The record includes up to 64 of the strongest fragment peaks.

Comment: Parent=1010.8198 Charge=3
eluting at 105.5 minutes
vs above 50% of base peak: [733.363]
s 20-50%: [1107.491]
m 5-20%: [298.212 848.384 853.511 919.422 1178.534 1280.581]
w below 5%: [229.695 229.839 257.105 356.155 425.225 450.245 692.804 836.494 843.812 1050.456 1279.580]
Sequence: VVVLNTNLYYSNNEQTAGMADPGEQFR 0.90
Modified residues: none | Error: +6.2 ppm | Backbone bonds with an ion: 10 of 26 | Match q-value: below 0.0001 | Order taken from the database: L4-L8, Y9-Q15, P22-E24, Q25-R27
Fragment matches:
b3	298.21
y3	450.25
y6	733.36
b8-17	836.49
y7	848.38
b8	853.51
y8	919.42
y9	1050.46
y10	1107.49
y11	1178.53
y12	1279.58
y12 iso1	1280.58

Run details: Sample: Mus musculus. Ten commonly used mouse syngeneic tumor models were characterised by proteomics, alongside genomics and transcriptomics, to compare them with human tumors for immuno-oncology model selection. Cells grown in vitro and tumors grown in immunocompetent strain-matched mice were split into membrane-enriched and soluble fractions. These runs are membrane fractions, one per model. The peptides result from digestion with trypsin. Acquisition details: instrument Q Exactive, fragmentation HCD.